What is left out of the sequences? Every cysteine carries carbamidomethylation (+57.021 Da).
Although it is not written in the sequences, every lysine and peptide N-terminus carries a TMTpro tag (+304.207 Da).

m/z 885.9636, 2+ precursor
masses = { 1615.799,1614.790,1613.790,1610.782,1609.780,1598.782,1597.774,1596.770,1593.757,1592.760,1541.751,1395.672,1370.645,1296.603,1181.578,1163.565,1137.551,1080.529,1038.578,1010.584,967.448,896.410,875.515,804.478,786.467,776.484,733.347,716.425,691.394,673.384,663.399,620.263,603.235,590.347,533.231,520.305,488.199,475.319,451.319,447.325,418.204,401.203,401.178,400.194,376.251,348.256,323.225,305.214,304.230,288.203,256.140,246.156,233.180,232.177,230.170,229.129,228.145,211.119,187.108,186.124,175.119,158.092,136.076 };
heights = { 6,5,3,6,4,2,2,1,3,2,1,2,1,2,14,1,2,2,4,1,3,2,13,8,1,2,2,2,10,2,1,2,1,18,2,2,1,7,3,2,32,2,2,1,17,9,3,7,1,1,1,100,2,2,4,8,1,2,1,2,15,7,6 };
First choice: AVDTLAYLSDGDAR
Certainty: very strong
Formula: C70[13C]7H124N18[15N]2O27; Calculated monoisotopic mass: 1769.9120 Da; Error: +0.3 ppm; Intensity explained: 82%; Organism: Rattus norvegicus; Precursor neutral mass: 1769.913 Da
Annotated peaks: 175.119 y(1), 246.156 y(2), 418.204 y(4), 533.231 y(5), 620.263 y(6), 733.347 y(7), 896.410 y(8), 967.448 y(9), 1080.529 y(10), 1181.578 y(11), 1296.603 y(12), 1395.672 y(13), 376.251 b(1), 475.319 b(2), 590.347 b(3), 691.394 b(4), 804.478 b(5), 875.515 b(6), 1038.578 b(7), 158.092 y(1)-17, 228.145 y(2)-18, 229.129 y(2)-17, 400.194 y(4)-18, 401.178 y(4)-17, 603.235 y(6)-17, 1163.565 y(11)-18, 673.384 b(4)-18, 786.467 b(5)-18, 348.256 a(1), 447.325 a(2), 663.399 a(4), 776.484 a(5), 1010.584 a(7), 401.203 internal-DTLA, 136.076 imm(Y), 305.214 cleaved tag

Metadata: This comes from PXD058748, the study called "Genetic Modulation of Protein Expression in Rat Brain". Organism: Rattus norvegicus. Sample details: material: whole brain. The proteins were cleaved with trypsin. The measurements used Orbitrap Fusion as the mass spectrometer and HCD for fragmentation.